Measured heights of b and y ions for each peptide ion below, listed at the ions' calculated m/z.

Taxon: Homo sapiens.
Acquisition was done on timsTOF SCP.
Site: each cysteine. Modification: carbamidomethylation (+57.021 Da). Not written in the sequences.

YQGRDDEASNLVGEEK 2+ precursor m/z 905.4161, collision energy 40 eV
BEGIN PEAKS
• 276.155 7266 y2
• 462.219 8208 y4
• 561.288 8301 y5
• 735.306 5283 b6
• 1022.417 3584 b9
• 1075.527 7451 y10
• 1136.460 7266 b10
• 1190.554 10000 y11
• 1249.544 9810 b11
• 1348.613 5376 b12
• 1534.677 2642 b14
END PEAKS

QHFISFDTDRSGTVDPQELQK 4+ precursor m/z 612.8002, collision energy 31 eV
BEGIN PEAKS
• 266.125 3296 b2
• 371.708 6426 y6++
• 388.255 5474 y3
• 413.193 4077 b3
• 429.222 6147 y7++
• 517.298 5586 y4
• 526.277 4246 b4
• 613.309 5195 b5
• 645.357 10000 y5
• 742.409 7148 y6
• 746.844 9888 b13++
• 760.378 4023 b6
• 787.394 2123 y14++
• 796.379 4023 b14++
• 844.908 5977 y15++
• 853.892 5864 b15++
• 857.436 3687 y7
• 875.405 2681 b7
END PEAKS

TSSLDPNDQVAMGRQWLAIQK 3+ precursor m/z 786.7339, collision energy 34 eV
BEGIN PEAKS
• 276.119 6367 b3
• 388.255 3630 y3
• 389.203 3630 b4
• 459.293 4246 y4
• 504.230 7651 b5
• 615.842 6592 y10++
• 651.361 5532 y11++
• 700.895 3408 y12++
• 879.459 3799 y15++
• 927.986 10000 y16++
• 985.499 3687 y17++
• 985.973 6929 b18++
• 1042.041 2681 y18++
• 1042.515 4636 b19++
• 1057.480 2235 b10
• 1085.557 5195 y19++
• 1129.073 4133 y20++
END PEAKS

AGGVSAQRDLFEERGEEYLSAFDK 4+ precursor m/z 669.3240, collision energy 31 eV
BEGIN PEAKS
• 285.156 7246 b4
• 567.277 5986 y5
• 722.341 7007 y12++
• 786.862 9214 y13++
• 842.411 5669 b9
• 955.496 9766 b10
• 997.964 10000 b18++
• 1054.506 5117 b19++
END PEAKS

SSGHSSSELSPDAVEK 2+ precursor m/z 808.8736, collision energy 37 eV
BEGIN PEAKS
• 276.155 7075 y2
• 369.152 5659 b4
• 456.184 6416 b5
• 543.216 849 b6
• 658.341 9150 y6
• 759.290 6509 b8
• 959.406 7168 b10
• 1242.523 10000 b13
• 1248.595 5757 y12
END PEAKS

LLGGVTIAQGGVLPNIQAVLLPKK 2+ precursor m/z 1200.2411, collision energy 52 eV
BEGIN PEAKS
• 372.261 8672 y3
• 485.345 7246 y4
• 541.334 8164 b6
• 598.429 6123 y5
• 654.419 10000 b7
• 725.456 3264 b8
• 967.557 2347 b11
• 1179.710 8062 b13
• 1220.772 4387 y11
• 1333.857 7246 y12
END PEAKS